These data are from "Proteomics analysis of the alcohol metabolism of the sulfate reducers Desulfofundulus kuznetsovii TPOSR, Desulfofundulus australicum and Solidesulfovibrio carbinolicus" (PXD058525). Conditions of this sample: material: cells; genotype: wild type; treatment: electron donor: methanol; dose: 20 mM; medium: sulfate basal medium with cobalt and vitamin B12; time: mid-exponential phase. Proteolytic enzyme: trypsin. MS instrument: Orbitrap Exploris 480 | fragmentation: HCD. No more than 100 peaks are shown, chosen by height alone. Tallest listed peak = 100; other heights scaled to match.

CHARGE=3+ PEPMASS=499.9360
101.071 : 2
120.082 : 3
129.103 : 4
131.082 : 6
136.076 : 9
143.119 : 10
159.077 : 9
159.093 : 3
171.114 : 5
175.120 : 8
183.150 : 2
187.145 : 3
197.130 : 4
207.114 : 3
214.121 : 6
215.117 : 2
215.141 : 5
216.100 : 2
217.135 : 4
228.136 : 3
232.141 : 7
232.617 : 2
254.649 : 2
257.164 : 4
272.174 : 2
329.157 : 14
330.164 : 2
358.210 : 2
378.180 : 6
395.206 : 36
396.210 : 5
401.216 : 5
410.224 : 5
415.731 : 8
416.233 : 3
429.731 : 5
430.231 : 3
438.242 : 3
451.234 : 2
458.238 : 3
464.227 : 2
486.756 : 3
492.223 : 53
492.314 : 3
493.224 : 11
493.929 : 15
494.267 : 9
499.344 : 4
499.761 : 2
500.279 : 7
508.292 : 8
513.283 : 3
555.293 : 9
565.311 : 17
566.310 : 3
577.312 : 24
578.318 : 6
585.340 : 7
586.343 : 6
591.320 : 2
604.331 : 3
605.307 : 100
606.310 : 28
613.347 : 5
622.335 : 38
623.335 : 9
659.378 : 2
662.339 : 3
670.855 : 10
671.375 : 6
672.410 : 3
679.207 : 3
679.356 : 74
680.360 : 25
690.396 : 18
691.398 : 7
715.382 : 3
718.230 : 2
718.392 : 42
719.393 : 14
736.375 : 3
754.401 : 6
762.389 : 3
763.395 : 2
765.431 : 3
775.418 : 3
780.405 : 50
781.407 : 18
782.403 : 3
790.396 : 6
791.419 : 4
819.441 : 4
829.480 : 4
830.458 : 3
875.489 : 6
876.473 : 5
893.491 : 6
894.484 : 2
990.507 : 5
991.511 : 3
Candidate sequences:
- RGDYILTGGGIYGR (prob. 0.99)
Chemical formula: C66H104N20O20
Theoretical neutral mass: 1496.7736 Da
Bond coverage: 11 of 13
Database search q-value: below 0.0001
Annotation: 175.120 (y1); 232.141 (y2); 395.206 (y3); 508.292 (y4); 254.649 (y4 2+); 565.311 (y5); 622.335 (y6); 679.356 (y7); 780.405 (y8); 893.491 (y9); 329.157 (b3); 492.223 (b4); 605.307 (b5); 718.392 (b6); 819.441 (b7); 410.224 (b7 2+); 990.507 (b10); 662.339 (b13 2+); 215.117 (y2-NH3); 378.180 (y3-NH3); 762.389 (y8-H2O); 438.242 (y9-H2O 2+); 401.216 (b7-H2O 2+); 429.731 (b8-H2O 2+); 458.238 (b9-H2O 2+); 486.756 (b10-H2O 2+); 464.227 (a4); 577.312 (a5); 690.396 (a6); 493.929 (precursor-H2O 3+); 131.082 (internal-TG-CO); 143.119 (internal-GI-CO); 159.077 (internal-TG); 171.114 (internal-GI); 187.145 (internal-LT-CO); 197.130 (internal-LT-H2O); 215.141 (internal-LT); 216.100 (internal-TGG); 228.136 (internal-GGI); 136.076 (imm Y); 330.164 (b3 isotope); 396.210 (y3 isotope); 430.231 (b8-H2O 2+ isotope); 493.224 (b4 isotope); 494.267 (precursor-H2O 3+ isotope); 566.310 (y5 isotope); 578.318 (a5 isotope); 606.310 (b5 isotope); 623.335 (y6 isotope); 680.360 (y7 isotope); 691.398 (a6 isotope); 719.393 (b6 isotope); 763.395 (y8-H2O isotope); 781.407 (y8 isotope); 991.511 (b10 isotope)